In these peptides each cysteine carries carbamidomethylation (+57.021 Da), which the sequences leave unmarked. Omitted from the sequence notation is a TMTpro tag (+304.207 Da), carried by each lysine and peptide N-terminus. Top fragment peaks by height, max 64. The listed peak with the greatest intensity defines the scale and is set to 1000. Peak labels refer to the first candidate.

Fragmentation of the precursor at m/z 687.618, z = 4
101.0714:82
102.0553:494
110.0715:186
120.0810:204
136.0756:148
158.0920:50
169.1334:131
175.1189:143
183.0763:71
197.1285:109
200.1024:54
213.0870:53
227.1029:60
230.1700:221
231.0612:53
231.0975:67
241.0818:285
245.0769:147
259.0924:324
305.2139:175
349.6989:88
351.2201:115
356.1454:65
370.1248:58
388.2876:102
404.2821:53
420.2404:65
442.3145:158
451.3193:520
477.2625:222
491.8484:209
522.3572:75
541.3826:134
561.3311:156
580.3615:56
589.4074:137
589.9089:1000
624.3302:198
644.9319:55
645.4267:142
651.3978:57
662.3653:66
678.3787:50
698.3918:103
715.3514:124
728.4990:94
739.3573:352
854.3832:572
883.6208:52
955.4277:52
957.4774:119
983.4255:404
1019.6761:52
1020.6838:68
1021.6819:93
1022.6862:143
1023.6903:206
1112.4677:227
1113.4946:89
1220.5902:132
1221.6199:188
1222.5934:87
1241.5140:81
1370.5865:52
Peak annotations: 451.3193 (y1); 883.6208 (y2); 442.3145 (y2^2); 491.8484 (y3^2); 541.3826 (y4^2); 589.9089 (y5^2); 477.2625 (b2); 624.3302 (b3); 739.3573 (b4); 854.3832 (b5); 983.4255 (b6); 1112.4677 (b7); 1241.5140 (b8); 645.4267 (y6-NH3^2); 955.4277 (a6); 169.1334 (internal PV-CO); 197.1285 (internal PV); 200.1024 (internal AQ); 231.0612 (internal DD); 231.0975 (internal EE-CO); 241.0818 (internal EE-H2O); 245.0769 (internal DE); 259.0924 (internal EE); 728.4990 (internal PVVK); 101.0714 (Imm-Q); 102.0553 (Imm-E); 120.0810 (Imm-F); 305.2139 (cleaved tag)
Peptide matches:
1) GDFDDEEEEAQPVVKK (0.99)
PTMs: only the fixed ones; Formula: C102[13C]21H194N22[15N]6O41; Backbone bonds with an ion: 12 of 15; Measured neutral mass: 2746.443 Da; Stretches of unproven order: G1-D2, E9-Q11

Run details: The biological material was derived from Arabidopsis thaliana. The study asks how autophagy contributes to acquired thermotolerance in Arabidopsis lacking the HSP70 co-chaperone FES1a. atg7 and atg7 fes1a seedlings were heat-acclimated, exposed to lethal heat stress and allowed to recover for 24 h, with unstressed seedlings as controls, in three biological replicates. Proteomes were compared by TMT quantitative proteomics. Experimental condition: material: seedlings; medium: MS solid medium. Proteins were subjected to digestion with trypsin. The fragmentation method was HCD, and the measurements were made on Q Exactive HF.